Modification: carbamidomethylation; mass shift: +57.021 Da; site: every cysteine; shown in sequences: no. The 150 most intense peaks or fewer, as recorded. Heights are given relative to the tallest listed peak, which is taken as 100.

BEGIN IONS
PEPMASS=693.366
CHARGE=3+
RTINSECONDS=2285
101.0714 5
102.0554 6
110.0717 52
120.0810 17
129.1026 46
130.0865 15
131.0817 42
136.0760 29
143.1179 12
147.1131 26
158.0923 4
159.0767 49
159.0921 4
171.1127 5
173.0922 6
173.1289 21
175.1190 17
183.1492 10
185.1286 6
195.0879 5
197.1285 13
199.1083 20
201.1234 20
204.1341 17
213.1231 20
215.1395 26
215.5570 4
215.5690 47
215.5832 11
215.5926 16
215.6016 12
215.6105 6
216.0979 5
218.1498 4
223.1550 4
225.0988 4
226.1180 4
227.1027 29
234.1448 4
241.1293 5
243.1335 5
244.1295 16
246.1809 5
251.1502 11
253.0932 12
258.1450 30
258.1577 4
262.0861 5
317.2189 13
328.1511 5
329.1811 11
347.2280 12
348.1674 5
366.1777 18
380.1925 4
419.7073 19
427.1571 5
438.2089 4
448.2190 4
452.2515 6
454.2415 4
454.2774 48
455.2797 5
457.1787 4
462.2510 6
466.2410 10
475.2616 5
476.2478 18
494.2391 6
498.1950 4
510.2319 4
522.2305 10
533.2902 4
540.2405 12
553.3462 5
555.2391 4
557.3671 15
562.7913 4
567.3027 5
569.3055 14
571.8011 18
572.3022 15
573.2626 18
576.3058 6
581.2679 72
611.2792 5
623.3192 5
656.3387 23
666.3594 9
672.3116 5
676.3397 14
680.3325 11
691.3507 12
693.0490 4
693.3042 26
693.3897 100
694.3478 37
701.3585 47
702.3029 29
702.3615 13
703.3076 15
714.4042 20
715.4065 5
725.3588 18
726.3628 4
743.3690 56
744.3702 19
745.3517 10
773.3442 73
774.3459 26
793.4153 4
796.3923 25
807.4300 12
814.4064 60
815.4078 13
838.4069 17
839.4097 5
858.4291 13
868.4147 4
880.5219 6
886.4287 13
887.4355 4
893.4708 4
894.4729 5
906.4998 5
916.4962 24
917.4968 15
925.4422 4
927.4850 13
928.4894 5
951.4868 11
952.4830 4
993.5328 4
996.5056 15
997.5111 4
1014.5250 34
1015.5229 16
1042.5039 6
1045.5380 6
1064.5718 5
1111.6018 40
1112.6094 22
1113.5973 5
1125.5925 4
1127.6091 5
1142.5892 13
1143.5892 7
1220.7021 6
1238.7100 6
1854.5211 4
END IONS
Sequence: TPEASVSAALSRDTKLFER
Assignment confidence: 90%
Mods: none
Formula: C89H148N26O31
Calculated mass: 2077.0804 Da
Cleavages seen: 9 of 18
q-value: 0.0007
Neutral mass: 2077.076 Da
Labelled peaks:
175.1190,y1
226.1180,y3 2+
1064.5718,y8
576.3058,y9 2+
199.1083,b2
328.1511,b3
672.3116,b7
743.3690,b8
814.4064,b9
927.4850,b10
1014.5250,b11
158.0923,y1-NH3
567.3027,y9-H2O 2+
725.3588,b8-H2O
796.3923,b9-H2O
996.5056,b11-H2O
171.1127,a2
102.0554,Imm-E
120.0810,Imm-F
726.3628,b8-H2O isotope
744.3702,b8 isotope
815.4078,b9 isotope
928.4894,b10 isotope
997.5111,b11-H2O isotope
1015.5229,b11 isotope

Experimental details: The sample: material: SDS-PAGE gel band of immunoprecipitate; treatment: immunoprecipitation with monoclonal antibody; extract: antibody pull-down, in-gel digest. Digestion protease: trypsin. Fragmentation used: HCD.